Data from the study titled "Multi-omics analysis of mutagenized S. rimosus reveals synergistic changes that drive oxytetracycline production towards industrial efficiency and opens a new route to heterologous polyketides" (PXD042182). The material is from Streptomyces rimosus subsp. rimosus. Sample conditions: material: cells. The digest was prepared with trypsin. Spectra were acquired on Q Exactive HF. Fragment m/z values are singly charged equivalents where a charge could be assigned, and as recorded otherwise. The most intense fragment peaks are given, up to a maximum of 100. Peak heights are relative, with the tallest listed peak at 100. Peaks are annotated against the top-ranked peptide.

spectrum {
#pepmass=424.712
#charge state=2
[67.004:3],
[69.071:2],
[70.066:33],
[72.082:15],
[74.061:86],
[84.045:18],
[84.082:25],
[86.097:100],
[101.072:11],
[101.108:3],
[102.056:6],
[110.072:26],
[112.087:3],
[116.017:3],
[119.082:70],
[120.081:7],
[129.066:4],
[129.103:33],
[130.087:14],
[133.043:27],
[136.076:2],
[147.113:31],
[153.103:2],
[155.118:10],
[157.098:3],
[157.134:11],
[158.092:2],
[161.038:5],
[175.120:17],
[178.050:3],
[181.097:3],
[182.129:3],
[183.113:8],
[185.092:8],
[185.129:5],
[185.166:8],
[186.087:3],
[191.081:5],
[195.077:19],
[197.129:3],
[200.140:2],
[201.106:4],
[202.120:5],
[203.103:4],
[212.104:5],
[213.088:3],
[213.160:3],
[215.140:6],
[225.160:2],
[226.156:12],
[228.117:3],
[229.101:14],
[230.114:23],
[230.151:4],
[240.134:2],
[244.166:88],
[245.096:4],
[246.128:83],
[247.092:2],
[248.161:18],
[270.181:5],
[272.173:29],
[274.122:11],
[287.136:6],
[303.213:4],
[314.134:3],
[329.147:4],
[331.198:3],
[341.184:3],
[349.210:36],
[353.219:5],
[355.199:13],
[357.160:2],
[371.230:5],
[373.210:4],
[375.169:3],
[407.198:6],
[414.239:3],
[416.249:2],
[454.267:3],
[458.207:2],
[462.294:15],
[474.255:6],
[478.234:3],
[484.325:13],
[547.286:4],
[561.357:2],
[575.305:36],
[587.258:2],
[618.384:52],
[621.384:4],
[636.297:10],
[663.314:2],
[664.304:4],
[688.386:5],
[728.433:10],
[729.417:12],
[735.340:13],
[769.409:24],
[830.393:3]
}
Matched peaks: 70.07 = imm P, 74.06 = imm T, 84.05 = imm E-H2O, 84.08 = imm K-NH3, 86.10 = imm L/I, 101.11 = imm K, 102.06 = imm E, 129.10 = y(1)-H2O, 130.09 = y(1)-NH3, 133.04 = a(1), 147.11 = y(1), 226.16 = y(2)-H2O, 244.17 = y(2), 246.13 = a(2), 274.12 = b(2), 355.20 = y(3)-H2O, 357.16 = b(3)-H2O, 373.21 = y(3), 375.17 = b(3), 458.21 = b(4)-H2O, 474.26 = y(4), 575.31 = y(5), 587.26 = b(5)-H2O, 688.39 = y(6)
First choice: C(+57.02)LTTEPK (confidence 0.99)
Modifications: carbamidomethylation on C1; Theoretical neutral mass: 847.4110 Da; Intensity explained: 50%; Cleavages seen: 6 of 6; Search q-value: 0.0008; Protein's organism: Streptomyces rimosus; Precursor neutral mass: 847.409 Da; Order taken from the database: none